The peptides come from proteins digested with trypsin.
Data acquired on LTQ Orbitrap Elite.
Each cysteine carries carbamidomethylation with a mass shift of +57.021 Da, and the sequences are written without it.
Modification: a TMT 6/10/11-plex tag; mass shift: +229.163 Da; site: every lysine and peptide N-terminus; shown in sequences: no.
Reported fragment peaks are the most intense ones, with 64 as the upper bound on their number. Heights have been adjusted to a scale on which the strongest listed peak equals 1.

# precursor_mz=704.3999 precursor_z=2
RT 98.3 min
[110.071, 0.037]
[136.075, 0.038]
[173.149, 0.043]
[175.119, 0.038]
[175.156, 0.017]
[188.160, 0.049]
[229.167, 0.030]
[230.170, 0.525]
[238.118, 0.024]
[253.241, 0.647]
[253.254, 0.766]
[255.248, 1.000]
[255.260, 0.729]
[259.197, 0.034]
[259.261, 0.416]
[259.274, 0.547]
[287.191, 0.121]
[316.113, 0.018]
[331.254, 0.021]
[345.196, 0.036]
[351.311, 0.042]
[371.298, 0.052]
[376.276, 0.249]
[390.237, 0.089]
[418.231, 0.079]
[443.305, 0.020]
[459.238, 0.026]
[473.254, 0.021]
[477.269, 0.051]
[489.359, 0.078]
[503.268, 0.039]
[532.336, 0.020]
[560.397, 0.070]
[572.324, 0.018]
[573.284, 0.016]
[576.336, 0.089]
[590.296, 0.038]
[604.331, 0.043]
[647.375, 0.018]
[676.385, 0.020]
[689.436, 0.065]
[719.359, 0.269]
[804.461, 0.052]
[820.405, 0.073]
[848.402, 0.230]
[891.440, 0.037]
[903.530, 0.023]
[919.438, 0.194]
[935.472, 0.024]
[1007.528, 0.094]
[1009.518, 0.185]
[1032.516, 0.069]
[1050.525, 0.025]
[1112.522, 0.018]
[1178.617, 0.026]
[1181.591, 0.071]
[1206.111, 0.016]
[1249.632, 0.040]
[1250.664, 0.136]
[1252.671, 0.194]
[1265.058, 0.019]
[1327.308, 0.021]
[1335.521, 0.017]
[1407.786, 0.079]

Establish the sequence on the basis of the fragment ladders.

Precursor m/z 704.3999 at 2+ works out to 1406.785 Da neutral mass.

We read the y series from the C-terminus, starting from water plus a proton (19.018):
y1 376.276: +357.258 = K(+229.16)
y2 489.359: +113.083 = L/I
y3 560.397: +71.038 = A
y4 689.436: +129.039 = E
y5 804.461: +115.025 = D
y6 903.530: +99.069 = V
Interval from the last y ion to the full peptide (MH+): 504.26 = a mass that would fit M(+15.99) + Q, after taking off the terminal +229.16

The b-ion series, read from the N-terminus, with a start of 1.007 (one proton):
b1 287.191: +286.184 = G with the terminal +229.16
b2 418.231: +131.040 = M
b4 604.331: +186.100 = a mass that would fit S + V
b5 719.359: +115.028 = D
b6 848.402: +129.043 = E
b7 919.438: +71.036 = A
b8 1032.516: +113.078 = L/I
Last b -> MH+ - H2O (whole peptide): 357.27 = K(+229.16)

The complement of y 903.530 lies 87.04 from b 418.231: S

GMSVDEAIK, calculated mass 1406.784 Da, is the peptide that was matched. Note that the steps do not separate L from I.

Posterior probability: 99%
Peak identities: 230.170 = cleaved tag | 719.359 = b5 | 376.276 = y1 | 848.402 = b6 | 919.438 = b7 | 287.191 = b1 | 390.237 = a2 | 576.336 = a4 | 1407.786 = p | 418.231 = b2 | 489.359 = y2 | 820.405 = a6 | 560.397 = y3 | 1032.516 = b8 | 689.436 = y4 | 804.461 = y5 | 477.269 = a3 | 604.331 = b4 | 891.440 = a7 | 259.197 = a1 | 903.530 = y6 | 316.113 = internal DEA